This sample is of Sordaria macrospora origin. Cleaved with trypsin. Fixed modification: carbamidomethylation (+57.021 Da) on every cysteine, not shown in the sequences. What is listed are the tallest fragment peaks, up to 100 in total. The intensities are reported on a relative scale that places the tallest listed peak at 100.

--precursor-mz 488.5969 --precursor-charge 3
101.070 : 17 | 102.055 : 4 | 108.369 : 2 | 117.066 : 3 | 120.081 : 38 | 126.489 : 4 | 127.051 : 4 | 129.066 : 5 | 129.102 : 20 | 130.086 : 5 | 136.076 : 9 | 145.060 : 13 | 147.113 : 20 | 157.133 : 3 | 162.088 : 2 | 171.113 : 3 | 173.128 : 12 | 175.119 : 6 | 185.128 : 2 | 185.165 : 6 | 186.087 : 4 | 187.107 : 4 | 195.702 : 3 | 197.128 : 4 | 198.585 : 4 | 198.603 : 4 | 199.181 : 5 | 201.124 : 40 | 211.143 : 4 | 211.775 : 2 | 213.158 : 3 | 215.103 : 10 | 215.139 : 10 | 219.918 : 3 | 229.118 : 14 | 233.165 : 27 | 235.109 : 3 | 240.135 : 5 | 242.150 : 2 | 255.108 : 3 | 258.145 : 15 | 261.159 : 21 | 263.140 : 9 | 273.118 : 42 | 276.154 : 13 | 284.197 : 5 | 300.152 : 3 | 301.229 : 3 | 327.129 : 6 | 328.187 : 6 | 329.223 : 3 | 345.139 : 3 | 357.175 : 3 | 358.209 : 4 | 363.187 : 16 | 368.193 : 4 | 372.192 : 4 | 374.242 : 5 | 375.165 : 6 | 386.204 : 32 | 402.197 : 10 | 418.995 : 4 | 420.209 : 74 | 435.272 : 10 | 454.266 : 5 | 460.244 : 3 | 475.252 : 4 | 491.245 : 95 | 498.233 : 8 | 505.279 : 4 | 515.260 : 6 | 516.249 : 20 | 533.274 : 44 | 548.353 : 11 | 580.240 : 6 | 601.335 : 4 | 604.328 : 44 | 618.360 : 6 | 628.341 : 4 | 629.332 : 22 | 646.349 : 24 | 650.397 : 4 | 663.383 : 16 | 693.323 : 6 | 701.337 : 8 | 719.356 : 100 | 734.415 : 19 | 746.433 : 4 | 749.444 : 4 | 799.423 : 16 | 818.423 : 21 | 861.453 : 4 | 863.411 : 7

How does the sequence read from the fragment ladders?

The precursor ion (m/z 488.5969, charge 3+) has a neutral mass of 1462.769 Da.

The y series goes from the C-terminus, and its starting value is water plus a proton (19.018):
y1 147.113: +128.095 = K
y2 276.154: +129.041 = E
y3 363.187: +87.033 = S
y4 420.209: +57.022 = G
y5 491.245: +71.036 = A
y6 604.328: +113.083 = L/I
y7 719.356: +115.028 = D
y8 818.423: +99.067 = V
Gap between the last y ion and the whole peptide (MH+): 645.35 = a gap (residues unknown)

b ions in order from the N-terminus, measured from a proton (1.007):
b2 145.060: +144.053 = tentatively G + S, order unknown
b3 273.118: +128.058 = Q
b4 386.204: +113.086 = L/I
b5 533.274: +147.070 = F
b6 646.349: +113.075 = L/I

Result: (144.053 Da)QLFLVDLAGSEK, incomplete where a mass is shown. Any L could be I.

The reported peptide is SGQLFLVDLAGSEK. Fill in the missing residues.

SG accounts for the 144.053 gap (calc. 144.053).
Peptide mass: 1462.767 Da (calculated).

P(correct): 99%
Fragment annotation:
101.070  Imm-Q
102.055  Imm-E
117.066  a2+
120.081  Imm-F
127.051  b2-H2O+
129.066  AG internal
129.102  y1-H2O+
130.086  y1-NH3+
145.060  b2+
147.113  y1+
157.133  LA-CO internal
185.128  LA internal
185.165  LV-CO internal
186.087  GQ internal
187.107  VD-CO internal
201.124  DL-CO internal
213.158  LV internal
215.103  VD internal
229.118  DL internal
233.165  LF-CO internal
242.150  QL internal
255.108  b3-H2O+
258.145  y2-H2O+
261.159  LF internal
273.118  b3+
276.154  y2+
328.187  LVD internal
345.139  AGSE internal
357.175  DLAG internal
358.209  a4+
363.187  y3+
368.193  b4-H2O+
374.242  LFL internal
386.204  b4+
402.197  y4-H2O+
420.209  y4+
475.252  FLVD internal
491.245  y5+
505.279  a5+
515.260  b5-H2O+
516.249  b5-NH3+
533.274  b5+
604.328  y6+
618.360  a6+
628.341  b6-H2O+
629.332  b6-NH3+
646.349  b6+
701.337  y7-H2O+
719.356  y7+
818.423  y8+